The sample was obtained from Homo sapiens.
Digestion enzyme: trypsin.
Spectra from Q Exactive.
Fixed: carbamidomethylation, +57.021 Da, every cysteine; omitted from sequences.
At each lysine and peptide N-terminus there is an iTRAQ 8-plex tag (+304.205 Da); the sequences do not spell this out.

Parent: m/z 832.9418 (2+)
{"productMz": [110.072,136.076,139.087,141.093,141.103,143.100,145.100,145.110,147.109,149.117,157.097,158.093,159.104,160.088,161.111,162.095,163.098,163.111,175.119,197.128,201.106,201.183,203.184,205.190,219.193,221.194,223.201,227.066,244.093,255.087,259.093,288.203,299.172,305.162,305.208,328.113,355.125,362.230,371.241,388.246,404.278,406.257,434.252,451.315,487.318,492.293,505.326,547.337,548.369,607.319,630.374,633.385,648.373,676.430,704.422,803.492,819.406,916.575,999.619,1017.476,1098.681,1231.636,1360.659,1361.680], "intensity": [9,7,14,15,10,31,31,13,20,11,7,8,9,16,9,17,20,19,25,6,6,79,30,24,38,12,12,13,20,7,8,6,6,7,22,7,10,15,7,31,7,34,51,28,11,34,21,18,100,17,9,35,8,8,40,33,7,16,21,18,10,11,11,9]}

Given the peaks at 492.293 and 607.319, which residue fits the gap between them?
They sit 115.026 apart, and that matches aspartate (D) (residue mass 115.027).

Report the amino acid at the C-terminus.
Arginine [R].

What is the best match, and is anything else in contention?
ELTPTPDDAVFR
How sure: confident

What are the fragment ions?
434.25 (b(1)) | 492.29 (y(4)) | 406.26 (a(1)) | 175.12 (y(1)) | 547.34 (b(2)) | 607.32 (y(5)) | 1231.64 (y(11)) | 630.37 (b(3)-H2O) | 158.09 (y(1)-NH3) | 819.41 (y(7)) | 305.16 (y(2)-NH3)

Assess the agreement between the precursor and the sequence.
Compared with the calculated m/z (832.9435), the error amounts to -2.0 ppm.

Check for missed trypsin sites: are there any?
Zero missed sites.